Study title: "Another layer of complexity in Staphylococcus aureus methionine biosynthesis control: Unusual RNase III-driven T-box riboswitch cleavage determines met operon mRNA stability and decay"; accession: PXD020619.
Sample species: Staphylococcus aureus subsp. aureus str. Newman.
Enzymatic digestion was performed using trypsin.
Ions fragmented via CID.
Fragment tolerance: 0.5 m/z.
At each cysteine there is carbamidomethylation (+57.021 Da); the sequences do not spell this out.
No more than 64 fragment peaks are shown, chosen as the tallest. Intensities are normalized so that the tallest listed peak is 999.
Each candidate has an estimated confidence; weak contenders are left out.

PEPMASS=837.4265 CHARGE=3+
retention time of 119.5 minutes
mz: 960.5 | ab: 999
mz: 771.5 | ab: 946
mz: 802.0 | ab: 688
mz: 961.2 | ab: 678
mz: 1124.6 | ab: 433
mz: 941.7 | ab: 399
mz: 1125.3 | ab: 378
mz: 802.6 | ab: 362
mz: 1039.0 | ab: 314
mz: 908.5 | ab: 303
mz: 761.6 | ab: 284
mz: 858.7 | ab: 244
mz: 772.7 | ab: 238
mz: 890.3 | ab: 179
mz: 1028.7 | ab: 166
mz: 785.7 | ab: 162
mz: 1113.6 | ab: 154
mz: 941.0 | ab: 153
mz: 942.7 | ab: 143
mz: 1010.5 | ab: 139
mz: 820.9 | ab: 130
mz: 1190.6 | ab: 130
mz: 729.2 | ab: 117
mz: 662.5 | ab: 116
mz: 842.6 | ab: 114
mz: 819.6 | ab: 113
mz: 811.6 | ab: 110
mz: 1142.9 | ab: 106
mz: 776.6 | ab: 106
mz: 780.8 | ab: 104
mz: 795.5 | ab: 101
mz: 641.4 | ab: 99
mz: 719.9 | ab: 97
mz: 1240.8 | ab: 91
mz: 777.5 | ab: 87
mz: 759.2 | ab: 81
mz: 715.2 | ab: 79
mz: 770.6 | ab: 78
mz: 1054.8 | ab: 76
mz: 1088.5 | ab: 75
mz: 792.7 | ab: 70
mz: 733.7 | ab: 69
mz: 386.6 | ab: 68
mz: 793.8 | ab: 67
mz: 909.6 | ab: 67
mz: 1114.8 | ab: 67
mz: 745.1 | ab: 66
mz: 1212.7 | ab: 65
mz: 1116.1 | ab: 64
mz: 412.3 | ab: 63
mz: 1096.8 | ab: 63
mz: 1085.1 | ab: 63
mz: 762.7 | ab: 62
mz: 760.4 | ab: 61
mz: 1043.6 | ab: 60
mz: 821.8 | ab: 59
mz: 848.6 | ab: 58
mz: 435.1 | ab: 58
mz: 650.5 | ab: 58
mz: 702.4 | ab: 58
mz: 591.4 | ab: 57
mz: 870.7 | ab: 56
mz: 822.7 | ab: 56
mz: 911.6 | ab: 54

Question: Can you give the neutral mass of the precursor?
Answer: The calculation (m/z − 1.00728) × 3 returns 2509.258 Da.

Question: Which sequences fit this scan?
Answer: MMGDGVGFIPEK(+8.01)GEIVAPFDGTVK(+8.01)
P(correct): 99%

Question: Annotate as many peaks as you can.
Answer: y7++ 386.6, y4 412.3, b4 435.1, b6 591.4, b14++ 729.2, y7 771.5, y7 13C 772.7, b15-H2O++ 776.6, b15++ 785.7, b8 795.5, y15++ 802.0, y8 842.6, y16++ 858.7, b17++ 870.7, b9 908.5, b9 13C 909.6, y9 941.7, y9 13C 942.7, y18++ 960.5, y19++ 1010.5, y20++ 1039.0, y10 1054.8, y22++ 1124.6, y12 1240.8

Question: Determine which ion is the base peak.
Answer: The signal at m/z 960.5 corresponds to y18++, namely the last 18 residues (GFIPEKGEIVAPFDGTVK), charge 2+.

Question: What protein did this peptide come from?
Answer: PTS system glucoside-specific EIICBA component (glcB, A6QK27), residues 567 to 590.